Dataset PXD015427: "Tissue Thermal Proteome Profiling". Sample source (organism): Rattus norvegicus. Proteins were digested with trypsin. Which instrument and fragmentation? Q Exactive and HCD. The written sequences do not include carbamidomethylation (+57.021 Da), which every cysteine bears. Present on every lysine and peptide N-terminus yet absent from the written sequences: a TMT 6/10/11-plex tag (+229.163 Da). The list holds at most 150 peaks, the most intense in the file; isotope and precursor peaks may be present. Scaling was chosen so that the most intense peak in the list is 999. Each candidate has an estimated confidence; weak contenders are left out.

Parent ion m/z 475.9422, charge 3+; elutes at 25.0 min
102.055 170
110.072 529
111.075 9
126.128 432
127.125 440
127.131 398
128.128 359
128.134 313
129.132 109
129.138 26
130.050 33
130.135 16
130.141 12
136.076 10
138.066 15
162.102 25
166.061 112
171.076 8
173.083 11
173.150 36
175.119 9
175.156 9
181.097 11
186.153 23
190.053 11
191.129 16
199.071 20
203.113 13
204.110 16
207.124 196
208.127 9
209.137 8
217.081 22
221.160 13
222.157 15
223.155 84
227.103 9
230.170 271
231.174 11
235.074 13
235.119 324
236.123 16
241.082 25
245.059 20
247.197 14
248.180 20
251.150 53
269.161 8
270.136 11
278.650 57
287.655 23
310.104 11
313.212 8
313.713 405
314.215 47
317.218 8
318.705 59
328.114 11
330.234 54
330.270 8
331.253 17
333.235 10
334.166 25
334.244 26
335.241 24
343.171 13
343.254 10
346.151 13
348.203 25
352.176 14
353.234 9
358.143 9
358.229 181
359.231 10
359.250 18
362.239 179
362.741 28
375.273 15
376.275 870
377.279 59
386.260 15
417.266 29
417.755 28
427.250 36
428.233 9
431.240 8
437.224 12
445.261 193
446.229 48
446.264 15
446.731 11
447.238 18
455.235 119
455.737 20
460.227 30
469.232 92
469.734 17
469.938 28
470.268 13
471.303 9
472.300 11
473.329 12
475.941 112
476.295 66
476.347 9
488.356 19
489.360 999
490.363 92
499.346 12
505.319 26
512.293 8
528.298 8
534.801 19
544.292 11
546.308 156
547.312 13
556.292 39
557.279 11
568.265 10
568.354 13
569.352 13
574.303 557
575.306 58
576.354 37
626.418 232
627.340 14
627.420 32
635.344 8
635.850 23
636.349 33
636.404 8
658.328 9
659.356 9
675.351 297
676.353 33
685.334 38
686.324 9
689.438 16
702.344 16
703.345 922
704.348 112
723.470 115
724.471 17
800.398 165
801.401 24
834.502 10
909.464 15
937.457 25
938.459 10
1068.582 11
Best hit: QSEEPHIK - confident
Mods: only the fixed ones; Elemental formula: C57[13C]8H106N14[15N]2O19; Calculated monoisotopic mass: 1424.8029 Da; Mass error: +1.3 ppm; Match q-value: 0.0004; Protein match: Dedicator of cytokinesis 10 (Dock10, A0ABK0KZN9); Protein positions: 487-494; Protein's organism: Rattus norvegicus; Precursor neutral mass: 1424.805 Da; Order not fixed by the main ion series: none
Identified fragments: imm. E (102.055), imm. H (110.072), imm. H iso1 (111.075), reporter (126.128), reporter (127.125), reporter (127.131), reporter (128.128), reporter (128.134), reporter (129.132), reporter (129.138), reporter (130.135), reporter (130.141), SE-H2O internal (199.071), PH-CO internal (207.124), PH-CO internal iso1 (208.127), SE internal (217.081), HI-CO internal (223.155), EP internal (227.103), whole tag (230.170), whole tag iso1 (231.174), PH internal (235.119), PH internal iso1 (236.123), HI internal (251.150), y(3) 2+ (313.713), y(3) 2+ iso1 (314.215), a(1) (330.234), PHI internal (348.203), b(1) (358.229), b(1) iso1 (359.231), y(1)-NH3 (359.250), y(4) 2+ (362.239), y(4) 2+ iso1 (362.741), y(1) (376.275), y(1) iso1 (377.279), a(2) (417.266), y(5)-H2O 2+ (417.755), b(2)-H2O (427.250), b(2)-NH3 (428.233), b(2) (445.261), b(2) iso1 (446.264), b(6)-H2O 2+ (460.227), b(6) 2+ (469.232), b(6) 2+ iso1 (469.734), precursor-H2O 3+ (469.938), precursor-H2O 3+ iso1 (470.268), precursor 3+ (475.941), y(2) (489.360), y(2) iso1 (490.363), y(7) 2+ (534.801), a(3) (546.308), a(3) iso1 (547.312), b(3)-H2O (556.292), b(3)-NH3 (557.279), b(3) (574.303), b(3) iso1 (575.306), y(3) (626.418), y(3) iso1 (627.420), a(4) (675.351), a(4) iso1 (676.353), b(4)-H2O (685.334), b(4)-NH3 (686.324), b(4) (703.345), b(4) iso1 (704.348), y(4) (723.470), y(4) iso1 (724.471), b(5) (800.398), b(5) iso1 (801.401), y(5)-H2O (834.502), a(6) (909.464), b(6) (937.457), b(6) iso1 (938.459), y(7) (1068.582)